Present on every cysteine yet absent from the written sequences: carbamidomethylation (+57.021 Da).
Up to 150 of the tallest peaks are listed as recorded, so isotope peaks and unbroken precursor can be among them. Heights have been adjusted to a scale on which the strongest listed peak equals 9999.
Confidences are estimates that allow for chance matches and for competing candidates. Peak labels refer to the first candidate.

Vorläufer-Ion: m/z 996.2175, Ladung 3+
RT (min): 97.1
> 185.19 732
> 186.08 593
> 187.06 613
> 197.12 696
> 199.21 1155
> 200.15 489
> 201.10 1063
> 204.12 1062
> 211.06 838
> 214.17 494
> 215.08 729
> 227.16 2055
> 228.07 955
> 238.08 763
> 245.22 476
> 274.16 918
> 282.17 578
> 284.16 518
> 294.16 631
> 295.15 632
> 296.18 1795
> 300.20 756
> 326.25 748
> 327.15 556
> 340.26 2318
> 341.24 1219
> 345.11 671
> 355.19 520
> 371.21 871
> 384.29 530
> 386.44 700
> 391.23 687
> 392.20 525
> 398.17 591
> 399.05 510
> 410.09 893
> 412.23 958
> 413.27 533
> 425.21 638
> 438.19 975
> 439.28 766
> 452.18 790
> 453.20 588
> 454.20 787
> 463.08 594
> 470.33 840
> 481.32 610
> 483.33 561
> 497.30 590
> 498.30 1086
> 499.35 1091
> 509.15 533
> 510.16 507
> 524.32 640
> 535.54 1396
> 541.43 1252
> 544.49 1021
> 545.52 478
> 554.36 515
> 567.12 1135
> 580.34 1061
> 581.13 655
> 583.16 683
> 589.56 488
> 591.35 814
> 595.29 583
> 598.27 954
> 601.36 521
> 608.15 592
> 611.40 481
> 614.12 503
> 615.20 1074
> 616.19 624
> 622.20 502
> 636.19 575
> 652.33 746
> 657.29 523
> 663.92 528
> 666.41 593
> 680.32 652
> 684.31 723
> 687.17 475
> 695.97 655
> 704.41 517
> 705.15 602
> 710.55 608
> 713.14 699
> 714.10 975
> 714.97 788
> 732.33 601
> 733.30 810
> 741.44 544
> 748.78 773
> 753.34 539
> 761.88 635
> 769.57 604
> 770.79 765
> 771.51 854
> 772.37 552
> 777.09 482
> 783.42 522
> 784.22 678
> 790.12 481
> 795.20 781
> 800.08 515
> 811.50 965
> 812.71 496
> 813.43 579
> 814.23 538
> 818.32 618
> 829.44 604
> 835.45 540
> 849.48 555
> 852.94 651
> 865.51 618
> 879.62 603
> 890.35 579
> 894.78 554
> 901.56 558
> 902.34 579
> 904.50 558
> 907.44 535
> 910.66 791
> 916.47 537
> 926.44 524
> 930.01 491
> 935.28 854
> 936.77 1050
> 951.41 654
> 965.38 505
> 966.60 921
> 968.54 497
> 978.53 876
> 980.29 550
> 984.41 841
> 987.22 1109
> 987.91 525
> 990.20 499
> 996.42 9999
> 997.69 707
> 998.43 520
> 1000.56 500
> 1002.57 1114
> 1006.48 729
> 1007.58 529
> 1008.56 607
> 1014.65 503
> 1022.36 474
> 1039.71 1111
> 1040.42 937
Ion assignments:
284.16  y2 +HK
470.33  y3 +W
769.57  y6 +VSL
227.16  b2 +LL
684.31  b6
1040.42  b9 +LQD
741.44  b13²⁺
199.21  a2
Peptide call: LLEEAQLQDLEKALVLANPEVSLWHK
ID confidence: low
Other possibilities: none close

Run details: Taxonomy: Mus musculus. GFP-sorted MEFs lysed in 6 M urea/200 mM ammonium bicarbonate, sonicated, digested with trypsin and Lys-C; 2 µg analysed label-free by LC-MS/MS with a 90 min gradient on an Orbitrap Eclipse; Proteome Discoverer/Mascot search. Sample conditions: material: oncogene-expressing (E1A, HRas G12V) mouse embryonic fibroblasts; genotype: control shRNA (Renilla); medium: DMEM with 10% FBS. Digest: trypsin. The peptide ions were fragmented by HCD; the mass spectrometer was Orbitrap Eclipse. Fragment tolerance: 0.5 m/z.